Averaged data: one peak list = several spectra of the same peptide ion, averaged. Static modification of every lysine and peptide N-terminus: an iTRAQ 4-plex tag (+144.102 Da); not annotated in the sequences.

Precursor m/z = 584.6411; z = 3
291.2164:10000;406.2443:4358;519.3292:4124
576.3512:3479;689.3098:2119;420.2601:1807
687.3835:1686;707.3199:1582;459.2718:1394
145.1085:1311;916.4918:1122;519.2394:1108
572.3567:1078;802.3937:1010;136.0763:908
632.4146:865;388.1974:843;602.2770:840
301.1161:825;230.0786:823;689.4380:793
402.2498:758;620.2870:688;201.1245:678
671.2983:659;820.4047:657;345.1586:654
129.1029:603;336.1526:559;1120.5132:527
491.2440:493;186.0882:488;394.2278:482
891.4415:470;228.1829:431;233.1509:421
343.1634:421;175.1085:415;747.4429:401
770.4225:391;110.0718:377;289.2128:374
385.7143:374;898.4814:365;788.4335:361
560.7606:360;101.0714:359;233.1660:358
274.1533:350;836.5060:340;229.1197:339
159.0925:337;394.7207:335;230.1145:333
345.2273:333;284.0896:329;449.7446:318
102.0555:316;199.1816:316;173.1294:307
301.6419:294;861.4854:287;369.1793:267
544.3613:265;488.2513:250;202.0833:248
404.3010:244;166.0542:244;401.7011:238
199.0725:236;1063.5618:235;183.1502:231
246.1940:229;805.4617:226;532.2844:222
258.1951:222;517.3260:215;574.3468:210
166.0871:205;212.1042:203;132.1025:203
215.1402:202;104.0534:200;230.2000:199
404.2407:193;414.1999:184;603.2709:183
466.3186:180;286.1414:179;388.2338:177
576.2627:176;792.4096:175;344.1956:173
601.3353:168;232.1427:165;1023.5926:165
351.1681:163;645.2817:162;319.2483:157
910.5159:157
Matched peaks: 291.2164 is y1, 406.2443 is y2, 519.3292 is y3, 632.4146 is y4, 747.4429 is y5, 861.4854 is y6, 274.1533 is b1, 388.1974 is b2, 519.2394 is b3, 620.2870 is b4, 707.3199 is b5, 820.4047 is b6, 891.4415 is b7, 1120.5132 is b9, 388.2338 is y2-H2O, 602.2770 is b4-H2O, 689.3098 is b5-H2O, 802.3937 is b6-H2O, 491.2440 is a3, 792.4096 is a6, 173.1294 is internal SL-CO, 186.0882 is internal AN, 201.1245 is internal SL, 202.0833 is internal ND-CO, 229.1197 is internal DL, 230.0786 is internal ND, 301.1161 is internal AND, 343.1634 is internal NDL, 414.1999 is internal LAND, 102.0555 is immonium E, 104.0534 is immonium M, 145.1085 is whole tag, 603.2709 is b4-H2O 13C
First choice: ENMTSLANDLIDK, 99%
Modifications: only the fixed ones; Formula: C68[13C]6H126N18[15N]2O26S; Explained intensity: 55%

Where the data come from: This sample is of Plasmodium falciparum origin. Fragmentation | HCD.